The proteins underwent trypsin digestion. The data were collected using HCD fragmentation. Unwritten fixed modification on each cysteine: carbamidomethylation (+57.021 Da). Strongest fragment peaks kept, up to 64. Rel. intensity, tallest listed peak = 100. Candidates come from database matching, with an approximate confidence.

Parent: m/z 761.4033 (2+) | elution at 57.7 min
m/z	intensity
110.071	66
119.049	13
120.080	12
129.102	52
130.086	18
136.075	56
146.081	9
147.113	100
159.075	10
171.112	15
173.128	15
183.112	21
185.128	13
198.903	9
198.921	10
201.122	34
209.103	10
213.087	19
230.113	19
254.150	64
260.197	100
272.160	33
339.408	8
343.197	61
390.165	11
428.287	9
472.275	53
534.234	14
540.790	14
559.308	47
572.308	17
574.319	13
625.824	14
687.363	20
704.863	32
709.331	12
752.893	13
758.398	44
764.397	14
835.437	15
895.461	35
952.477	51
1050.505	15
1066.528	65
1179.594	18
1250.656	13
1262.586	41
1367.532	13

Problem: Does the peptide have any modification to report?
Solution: Nope.

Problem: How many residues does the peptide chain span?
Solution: 15 residues long.

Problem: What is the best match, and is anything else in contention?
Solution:
1) ISAALNGHAQSPDIK [0.99]

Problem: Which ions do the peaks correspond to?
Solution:
147.113: y1
260.197: y2
472.275: y4
559.308: y5
687.363: y6
758.398: y7
895.461: y8
952.477: y9
1066.528: y10
1179.594: y11
1250.656: y12
625.824: y12^2
704.863: y14^2
201.122: b2
272.160: b3
343.197: b4
764.397: b8
835.437: b9
129.102: y1-H2O
130.086: y1-NH3
183.112: b2-H2O
254.150: b3-H2O
173.128: a2
752.893: precursor-NH3^2
159.075: int SA
185.128: int AL
209.103: int HA
213.087: int PD
230.113: int SAA
110.071: immonium H

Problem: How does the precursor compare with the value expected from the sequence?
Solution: That is an error of -1.7 ppm, since the calculated m/z is 761.4046.

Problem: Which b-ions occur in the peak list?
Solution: b2, b3, b4, b8 and b9.

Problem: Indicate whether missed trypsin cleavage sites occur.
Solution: None were missed.

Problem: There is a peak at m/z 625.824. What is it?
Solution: m/z 625.824 = y12^2; the last 12 residues (ALNGHAQSPDIK), charge 2+.